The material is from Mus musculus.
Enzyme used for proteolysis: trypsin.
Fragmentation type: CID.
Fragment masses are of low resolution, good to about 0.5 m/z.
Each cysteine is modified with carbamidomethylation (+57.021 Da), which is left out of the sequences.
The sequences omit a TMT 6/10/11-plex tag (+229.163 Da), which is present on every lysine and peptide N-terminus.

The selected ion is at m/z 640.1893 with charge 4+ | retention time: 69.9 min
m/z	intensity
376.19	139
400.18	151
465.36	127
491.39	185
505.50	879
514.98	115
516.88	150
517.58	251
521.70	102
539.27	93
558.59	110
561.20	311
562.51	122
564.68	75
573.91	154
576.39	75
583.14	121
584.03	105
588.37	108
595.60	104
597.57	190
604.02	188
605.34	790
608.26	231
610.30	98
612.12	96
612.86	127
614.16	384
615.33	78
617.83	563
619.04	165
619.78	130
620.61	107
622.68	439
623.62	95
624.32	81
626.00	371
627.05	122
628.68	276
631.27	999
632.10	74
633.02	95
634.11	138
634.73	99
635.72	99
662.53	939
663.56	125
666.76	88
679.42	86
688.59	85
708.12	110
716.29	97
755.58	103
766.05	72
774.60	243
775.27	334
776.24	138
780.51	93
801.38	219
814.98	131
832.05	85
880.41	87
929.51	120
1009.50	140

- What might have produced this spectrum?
  IKVPIPQPVVVPVKK [0.99]

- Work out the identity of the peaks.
  y1 (376.19), b5²⁺ (505.50), y6²⁺ (564.68), y7²⁺ (614.16), b7²⁺ (617.83), y8²⁺ (662.53), b8²⁺ (666.76), y10²⁺ (775.27), b11²⁺ (814.98), y12²⁺ (880.41), y4 or y13²⁺ (929.51)

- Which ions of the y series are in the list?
  y1, y6, y7, y8, y10 and y12.

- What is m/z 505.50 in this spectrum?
  What appears at m/z 505.50 is b5²⁺, namely the first 5 residues (IKVPI), charge 2+.

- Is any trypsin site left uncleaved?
  It contains 2, located after K2 and K14.

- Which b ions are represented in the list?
  b5, b7, b8 and b11.